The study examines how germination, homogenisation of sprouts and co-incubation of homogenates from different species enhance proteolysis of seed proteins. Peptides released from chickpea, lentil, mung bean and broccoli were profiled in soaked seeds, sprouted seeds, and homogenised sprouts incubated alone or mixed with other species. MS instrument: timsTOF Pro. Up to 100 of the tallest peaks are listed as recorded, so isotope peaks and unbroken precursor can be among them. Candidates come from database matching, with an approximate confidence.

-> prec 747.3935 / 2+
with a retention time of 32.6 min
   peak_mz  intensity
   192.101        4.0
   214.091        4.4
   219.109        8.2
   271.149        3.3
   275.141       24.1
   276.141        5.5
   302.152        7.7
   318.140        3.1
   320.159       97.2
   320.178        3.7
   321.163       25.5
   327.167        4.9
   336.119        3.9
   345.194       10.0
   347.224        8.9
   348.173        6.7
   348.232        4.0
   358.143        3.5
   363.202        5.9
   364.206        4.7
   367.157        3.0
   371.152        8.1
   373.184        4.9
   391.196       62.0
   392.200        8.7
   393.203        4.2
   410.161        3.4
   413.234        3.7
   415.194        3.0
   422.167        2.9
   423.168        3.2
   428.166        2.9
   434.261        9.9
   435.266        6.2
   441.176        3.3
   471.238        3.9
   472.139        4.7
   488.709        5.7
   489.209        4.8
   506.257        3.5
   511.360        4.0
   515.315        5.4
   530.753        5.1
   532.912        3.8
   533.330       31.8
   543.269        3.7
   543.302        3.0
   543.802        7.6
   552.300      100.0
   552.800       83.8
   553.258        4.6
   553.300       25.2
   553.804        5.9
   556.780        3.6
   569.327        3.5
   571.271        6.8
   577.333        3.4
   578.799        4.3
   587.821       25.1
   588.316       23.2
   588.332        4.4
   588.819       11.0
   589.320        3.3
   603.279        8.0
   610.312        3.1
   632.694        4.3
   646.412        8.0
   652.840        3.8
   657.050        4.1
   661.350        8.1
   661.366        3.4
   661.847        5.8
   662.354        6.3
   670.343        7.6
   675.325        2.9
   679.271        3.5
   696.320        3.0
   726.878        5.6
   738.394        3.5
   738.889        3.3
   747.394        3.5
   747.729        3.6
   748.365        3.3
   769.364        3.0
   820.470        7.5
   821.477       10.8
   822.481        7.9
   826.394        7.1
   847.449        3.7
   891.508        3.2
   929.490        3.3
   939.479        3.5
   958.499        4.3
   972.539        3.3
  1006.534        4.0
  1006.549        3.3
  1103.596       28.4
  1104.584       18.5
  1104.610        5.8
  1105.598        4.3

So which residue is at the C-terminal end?
Lysine, symbol K.

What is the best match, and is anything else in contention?
TAFAPDASSIVSSIK (confidence 0.99)

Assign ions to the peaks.
552.300 y_11 2+
320.159 b_3
552.800 y_11 2+ iso1
391.196 b_4
533.330 y_5
1103.596 y_11
321.163 b_3 iso1
553.300 y_11 2+ iso2
587.821 y_12 2+
434.261 y_4
347.224 y_3
392.200 b_4 iso1
661.350 y_13 2+
603.279 b_6
646.412 y_6
302.152 b_3-H2O
820.470 y_8
571.271 int. PDASSI
662.354 y_13 2+ iso2
435.266 y_4 iso1
553.804 y_11 2+ iso3
363.202 a_4
661.847 y_13 2+ iso1
515.315 y_5-H2O
373.184 b_4-H2O
393.203 b_4 iso2
652.840 y_13-NH3 2+
738.394 p-H2O 2+
747.394 p 2+
738.889 p-H2O 2+ iso1
1006.549 y_10
891.508 y_9
543.302 y_11-H2O 2+

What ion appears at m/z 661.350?
mz=661.350; ion=y_13 2+; description=the last 13 residues (FAPDASSIVSSIK), charge 2+